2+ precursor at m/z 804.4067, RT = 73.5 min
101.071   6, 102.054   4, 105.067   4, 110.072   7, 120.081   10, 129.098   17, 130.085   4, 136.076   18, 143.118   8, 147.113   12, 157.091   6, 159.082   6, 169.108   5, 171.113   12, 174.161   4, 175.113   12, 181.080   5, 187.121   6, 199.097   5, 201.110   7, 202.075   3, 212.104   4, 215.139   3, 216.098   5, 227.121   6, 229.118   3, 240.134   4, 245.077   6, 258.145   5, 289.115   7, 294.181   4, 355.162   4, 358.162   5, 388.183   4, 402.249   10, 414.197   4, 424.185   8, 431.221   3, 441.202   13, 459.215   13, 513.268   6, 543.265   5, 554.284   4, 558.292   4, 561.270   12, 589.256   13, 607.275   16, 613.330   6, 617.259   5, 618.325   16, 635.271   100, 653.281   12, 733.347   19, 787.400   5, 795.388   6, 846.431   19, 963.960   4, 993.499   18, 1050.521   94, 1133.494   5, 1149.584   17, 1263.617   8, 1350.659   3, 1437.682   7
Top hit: VASSNVGFIDTDQVR
P(correct): 0.99
Competing matches: -
Modified residues: none
Formula: C68H110N20O25
Theoretical neutral mass: 1606.7951 Da
Bonds covered: 10 of 14
Protein match: BPI fold-containing family B member 2 (BPIFB2, Q8N4F0)
Protein positions: 389-403
Species: Homo sapiens
Neutral mass: 1606.799 Da
Specificity: one end was not made by the enzyme
Residues the ladder does not order: V1-A2, T11-D12, Q13-R15
Fragment ions:
y9	1050.521
y7	846.431
y6	733.347
y8	993.499
y10	1149.584
y5	618.325
b5	459.215
b5-H2O	441.202
b2	171.113
y3	402.249
Imm-F	120.081
y11	1263.617
a2	143.118
y13	1437.682
internal SSN	289.115
p-H2O^2	795.388
Imm-Q	101.071
b3	258.145
b6	558.292
internal SSNV	388.183
b3-H2O	240.134
y12	1350.659
internal ID	229.118
a5	431.221

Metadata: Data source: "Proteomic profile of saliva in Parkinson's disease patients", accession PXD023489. The sample comes from Homo sapiens. Recorded for this sample: material: saliva. The enzyme used for digestion was trypsin. The measurements were made on Q Exactive.